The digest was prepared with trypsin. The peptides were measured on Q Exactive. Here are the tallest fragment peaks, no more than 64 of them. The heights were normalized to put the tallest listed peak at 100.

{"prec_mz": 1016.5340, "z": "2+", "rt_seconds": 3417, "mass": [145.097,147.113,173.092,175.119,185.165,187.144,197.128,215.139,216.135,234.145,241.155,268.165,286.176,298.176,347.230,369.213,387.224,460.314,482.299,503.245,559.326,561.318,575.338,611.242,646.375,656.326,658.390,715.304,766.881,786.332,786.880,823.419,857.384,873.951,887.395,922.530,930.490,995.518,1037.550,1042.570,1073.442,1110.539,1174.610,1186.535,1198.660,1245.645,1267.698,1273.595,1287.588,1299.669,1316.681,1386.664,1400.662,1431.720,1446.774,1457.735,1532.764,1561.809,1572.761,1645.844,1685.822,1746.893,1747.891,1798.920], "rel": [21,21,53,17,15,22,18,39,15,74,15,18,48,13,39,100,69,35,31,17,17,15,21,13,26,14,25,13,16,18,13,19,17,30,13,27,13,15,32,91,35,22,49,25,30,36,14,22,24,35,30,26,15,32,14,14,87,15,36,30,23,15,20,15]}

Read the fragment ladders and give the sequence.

The neutral mass is 2031.053 Da for the 2+ precursor at m/z 1016.5340.

For the y series, read from the C-terminus and start from water plus a proton (19.018):
y1 147.113: +128.095 = K
y2 234.145: +87.032 = S
y3 347.230: +113.085 = L/I
y4 460.314: +113.084 = L/I
y5 575.338: +115.024 = D
y6 646.375: +71.037 = A
y8 922.530: +276.155 = a gap that may be L/I + Y (this step gives no order)
y9 1037.550: +115.020 = D
y10 1174.610: +137.060 = H
y11 1245.645: +71.035 = A
y12 1316.681: +71.036 = A
y13 1431.720: +115.039 = D
y14 1532.764: +101.044 = T
y15 1645.844: +113.080 = L/I
y16 1746.893: +101.049 = T
End of the y ladder to MH+: 285.17 = a gap that may be V + W (this step gives no order)

The b-ion series, read from the N-terminus, with a start of 1.007 (one proton):
b2 173.092: +172.085 = a gap that may be A + T (this step gives no order)
b3 286.176: +113.084 = L/I
b4 387.224: +101.048 = T
b 995.518: +608.294 = an unread stretch
b 1110.539: +115.021 = D
b 1273.595: +163.056 = Y
b 1457.735: +184.140 = a gap that may be A + L/I (this step gives no order)
b 1572.761: +115.026 = D
b 1798.920: +226.159 = tentatively L/I + L/I
Last b -> MH+ - H2O (whole peptide): 215.13 = a gap that may be K + S (this step gives no order)

Between the cleavages of b 1273.595 and y 646.375, by the precursor mass: 113.10 = L/I

Putting the steps together: [172.085]LTLTDAAHDYLADLLSK. This is not a full sequence. Each L may be isoleucine.

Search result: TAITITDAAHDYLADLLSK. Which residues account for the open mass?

- TA: calculated 172.085, observed 172.085
Its calculated mass is 2031.052 Da, and the precursor gives 2031.053.

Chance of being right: 99%
Matched peaks:
mz,ion
147.113,y1
234.145,y2
347.230,y3
460.314,y4
575.338,y5
646.375,y6
922.530,y8
1037.550,y9
1174.610,y10
1245.645,y11
1316.681,y12
1431.720,y13
1532.764,y14
766.881,y14(2+)
1645.844,y15
823.419,y15(2+)
1746.893,y16
873.951,y16(2+)
930.490,y17(2+)
173.092,b2
286.176,b3
387.224,b4
995.518,b10
1110.539,b11
1273.595,b12
1457.735,b14
1572.761,b15
786.880,b15(2+)
1685.822,b16
1798.920,b17
216.135,y2-18
1299.669,y12-17
268.165,b3-18
369.213,b4-18
482.299,b5-18
145.097,a2
187.144,internal-IT-28
197.128,internal-IT-18
215.139,internal-IT
1747.891,y16 M+1